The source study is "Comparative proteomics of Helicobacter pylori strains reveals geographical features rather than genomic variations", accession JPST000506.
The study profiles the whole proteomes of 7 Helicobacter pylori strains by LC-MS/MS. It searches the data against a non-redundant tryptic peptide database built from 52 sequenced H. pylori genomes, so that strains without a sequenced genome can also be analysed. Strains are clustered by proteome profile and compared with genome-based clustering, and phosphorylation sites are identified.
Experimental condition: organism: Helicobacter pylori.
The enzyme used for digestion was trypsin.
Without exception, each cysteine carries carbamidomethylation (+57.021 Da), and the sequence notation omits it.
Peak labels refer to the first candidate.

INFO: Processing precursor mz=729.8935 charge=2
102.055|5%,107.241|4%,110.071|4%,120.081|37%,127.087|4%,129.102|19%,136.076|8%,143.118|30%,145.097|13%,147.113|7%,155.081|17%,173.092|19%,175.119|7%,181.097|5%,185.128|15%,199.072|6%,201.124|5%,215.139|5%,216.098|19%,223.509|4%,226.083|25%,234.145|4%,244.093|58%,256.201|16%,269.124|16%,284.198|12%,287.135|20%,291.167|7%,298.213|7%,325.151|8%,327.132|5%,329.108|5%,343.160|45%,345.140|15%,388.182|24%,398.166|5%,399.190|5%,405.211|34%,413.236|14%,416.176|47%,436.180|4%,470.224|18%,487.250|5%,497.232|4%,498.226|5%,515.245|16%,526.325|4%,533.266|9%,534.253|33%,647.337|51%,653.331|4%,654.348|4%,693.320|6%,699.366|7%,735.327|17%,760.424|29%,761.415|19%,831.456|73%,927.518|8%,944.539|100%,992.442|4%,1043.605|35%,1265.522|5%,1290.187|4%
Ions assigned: 147.113 (y1 +K), 234.145 (y2 +S), 291.167 (y3 +G), 405.211 (y4 +N), 534.253 (y5 +E), 647.337 (y6 +L), 760.424 (y7 +I), 831.456 (y8 +A), 944.539 (y9 +L), 1043.605 (y10 +V), 173.092 (b2 +AT), 287.135 (b3 +N), 416.176 (b4 +E), 515.245 (b5 +V), 699.366 (b7 +LA), 129.102 (y1-H2O), 388.182 (y4-NH3), 927.518 (y9-NH3), 155.081 (b2-H2O), 269.124 (b3-H2O), 398.166 (b4-H2O), 497.232 (b5-H2O), 498.226 (b5-NH3), 145.097 (a2), 487.250 (a5), 185.128 (LA internal), 216.098 (TN internal), 226.083 (NE-H2O internal), 244.093 (NE internal), 284.198 (VLA internal), 298.213 (LAI internal), 325.151 (NEV-H2O internal), 327.132 (TNE-H2O internal), 343.160 (NEV internal), 345.140 (TNE internal), 413.236 (EVLA internal), 102.055 (imm. E)
Interpretation: ATNEVLAILENGSK (prob. 99%)
Modified residues: none
Matched intensity: 77%
Bonds covered: 12 of 13
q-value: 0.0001